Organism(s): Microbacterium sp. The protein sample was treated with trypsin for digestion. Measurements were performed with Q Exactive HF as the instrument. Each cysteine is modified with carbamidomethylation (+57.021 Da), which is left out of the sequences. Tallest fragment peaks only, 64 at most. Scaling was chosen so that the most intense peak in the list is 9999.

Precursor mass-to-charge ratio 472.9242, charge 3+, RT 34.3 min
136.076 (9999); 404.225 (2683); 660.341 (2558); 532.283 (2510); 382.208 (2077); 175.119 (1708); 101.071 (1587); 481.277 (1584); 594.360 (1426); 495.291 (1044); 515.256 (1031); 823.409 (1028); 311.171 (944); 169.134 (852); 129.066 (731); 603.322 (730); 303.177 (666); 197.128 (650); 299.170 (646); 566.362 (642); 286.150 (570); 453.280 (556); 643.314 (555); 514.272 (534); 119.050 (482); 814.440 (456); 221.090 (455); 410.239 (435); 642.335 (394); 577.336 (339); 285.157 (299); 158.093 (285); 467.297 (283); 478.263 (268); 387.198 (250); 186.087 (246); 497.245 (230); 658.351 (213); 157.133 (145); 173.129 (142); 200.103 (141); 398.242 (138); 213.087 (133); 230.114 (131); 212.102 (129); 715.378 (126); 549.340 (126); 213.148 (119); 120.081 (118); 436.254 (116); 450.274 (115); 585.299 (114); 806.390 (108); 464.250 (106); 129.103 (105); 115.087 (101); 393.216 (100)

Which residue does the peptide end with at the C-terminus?
R, that is, arginine.

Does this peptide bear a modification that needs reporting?
Modifications to report: none.

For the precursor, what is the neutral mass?
1415.751 Da, obtained as 3 × (m/z − 1.00728).

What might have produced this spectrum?
  VPVNALYGAQTQR: 0.99

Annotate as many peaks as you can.
101.07 [Imm-Q]; 129.07 [int GA]; 136.08 [Imm-Y]; 158.09 [y1-NH3]; 169.13 [a2]; 175.12 [y1]; 186.09 [int NA]; 197.13 [b2]; 200.10 [int AQ]; 212.10 [int QT-H2O]; 221.09 [int YG]; 230.11 [int QT]; 285.16 [int VNA]; 286.15 [y2-NH3]; 299.17 [int NAL]; 303.18 [y2]; 311.17 [int PVN]; 382.21 [int PVNA]; 387.20 [y3-NH3]; 393.22 [b4-NH3]; 398.24 [int VNAL]; 404.23 [y3]; 410.24 [b4]; 453.28 [a5]; 464.25 [b5-NH3]; 481.28 [b5]; 495.29 [int PVNAL]; 514.27 [y4-H2O]; 515.26 [y4-NH3]; 532.28 [y4]; 566.36 [a6]; 577.34 [b6-NH3]; 594.36 [b6]; 603.32 [y5]; 642.34 [y6-H2O]; 643.31 [y6-NH3]; 658.35 [int PVNALY]; 660.34 [y6]; 814.44 [b8]; 823.41 [y7]

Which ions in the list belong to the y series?
y1, y2, y3, y4, y5, y6 and y7.